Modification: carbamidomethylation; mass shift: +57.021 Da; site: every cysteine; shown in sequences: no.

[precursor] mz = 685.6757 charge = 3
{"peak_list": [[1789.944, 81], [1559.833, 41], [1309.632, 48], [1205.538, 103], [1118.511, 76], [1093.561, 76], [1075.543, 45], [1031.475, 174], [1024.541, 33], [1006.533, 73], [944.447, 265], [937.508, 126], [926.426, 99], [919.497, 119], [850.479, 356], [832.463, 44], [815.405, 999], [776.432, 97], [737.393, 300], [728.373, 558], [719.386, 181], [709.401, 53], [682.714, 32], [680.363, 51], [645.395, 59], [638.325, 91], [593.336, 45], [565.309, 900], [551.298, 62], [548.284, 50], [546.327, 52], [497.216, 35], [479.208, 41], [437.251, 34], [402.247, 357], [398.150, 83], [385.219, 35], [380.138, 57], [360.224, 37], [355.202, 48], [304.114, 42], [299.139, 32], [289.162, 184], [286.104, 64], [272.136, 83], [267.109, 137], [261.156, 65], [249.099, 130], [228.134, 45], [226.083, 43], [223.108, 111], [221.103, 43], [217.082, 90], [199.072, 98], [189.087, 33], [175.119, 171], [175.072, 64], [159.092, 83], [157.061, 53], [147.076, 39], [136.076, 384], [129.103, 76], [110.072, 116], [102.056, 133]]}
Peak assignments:
- 175.12: y1 +R
- 289.16: y2 +N
- 402.25: y3 +I
- 565.31: y4 +Y
- 728.37: y5 +Y
- 815.41: y6 +S
- 944.45: y7 +E
- 1031.48: y8 +S
- 1118.51: y9 +S
- 1205.54: y10 +S
- 551.30: b6
- 638.33: b7 +S
- 737.39: b8 +V
- 850.48: b9 +I
- 937.51: b10 +S
- 1024.54: b11 +S
- 272.14: y2-NH3
- 385.22: y3-NH3
- 548.28: y4-NH3
- 719.39: b8-H2O
- 832.46: b9-H2O
- 919.50: b10-H2O
- 1006.53: b11-H2O
- 1093.56: b12-H2O
- 1309.63: b14-H2O
- 709.40: a8
- 147.08: int(SS-CO)
- 157.06: int(SS-H2O)
- 175.07: int(SS)
- 189.09: int(SE-CO)
- 199.07: int(SE-H2O)
- 217.08: int(SE)
- 228.13: int(IN)
- 286.10: int(SSE-H2O)
- 304.11: int(SSE)
- 437.25: int(HSVI)
- 102.06: imm E
- 110.07: imm H
- 136.08: imm Y
Ranked matches:
* GSIGVHSVISSSESYYINR (confident)
PTMs: none | Formula: C89H139N25O31 | Explained intensity: 81% | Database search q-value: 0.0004 | Neutral mass: 2054.005 Da | Residues whose order the peaks leave open: G1-H6

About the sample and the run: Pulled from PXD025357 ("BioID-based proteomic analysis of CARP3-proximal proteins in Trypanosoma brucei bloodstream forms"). The sample was prepared from Trypanosoma brucei. Recorded for this sample: material: cells; time: bloodstream form. The proteins had been digested by trypsin. Measured on Q Exactive. The software merged each recognised isotope cluster into one peak at charge 1.